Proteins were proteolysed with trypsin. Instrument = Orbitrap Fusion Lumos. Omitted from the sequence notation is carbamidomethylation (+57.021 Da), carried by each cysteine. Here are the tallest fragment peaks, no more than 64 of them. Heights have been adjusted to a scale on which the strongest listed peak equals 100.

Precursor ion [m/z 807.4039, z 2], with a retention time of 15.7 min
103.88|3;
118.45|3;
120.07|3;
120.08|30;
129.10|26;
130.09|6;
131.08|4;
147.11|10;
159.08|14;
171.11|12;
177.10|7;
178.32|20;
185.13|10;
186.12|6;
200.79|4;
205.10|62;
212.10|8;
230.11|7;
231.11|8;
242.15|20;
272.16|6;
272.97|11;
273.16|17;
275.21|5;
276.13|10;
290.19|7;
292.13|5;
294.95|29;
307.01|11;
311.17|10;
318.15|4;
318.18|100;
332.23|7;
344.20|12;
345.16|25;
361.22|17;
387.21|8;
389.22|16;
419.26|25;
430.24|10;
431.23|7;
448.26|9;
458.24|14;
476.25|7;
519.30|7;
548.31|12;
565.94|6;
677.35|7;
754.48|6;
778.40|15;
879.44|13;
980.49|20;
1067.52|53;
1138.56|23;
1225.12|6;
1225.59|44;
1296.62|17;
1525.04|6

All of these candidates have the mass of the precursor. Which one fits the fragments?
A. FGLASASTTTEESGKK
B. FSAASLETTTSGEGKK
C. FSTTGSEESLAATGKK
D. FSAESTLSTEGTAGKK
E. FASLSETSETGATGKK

The answer is A. For the b and y ions, the match counts are 17 for A, 3 for B, 3 for C, 3 for D and 3 for E.

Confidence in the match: high, 99%
Fragment matches:
318.18 b3+
205.10 b2+
1067.52 y10+
1225.59 y12+
120.08 imm(F)
129.10 y1-H2O+
419.26 y4+
1138.56 y11+
980.49 y9+
242.15 internal GLA
361.22 a4+
1296.62 y13+
389.22 b4+
778.40 y7+
159.08 internal AS
458.24 b5-H2O+
879.44 y8+
548.31 y5+
171.11 internal GL
185.13 internal LA
147.11 y1+
448.26 a5+
212.10 internal ASA-H2O
677.35 y6+
332.23 y3+
177.10 a2+
476.25 b5+
290.19 a3+
230.11 internal ASA
130.09 y1-NH3+
186.12 internal GK
272.16 internal LAS
275.21 y2+
131.08 internal AS-CO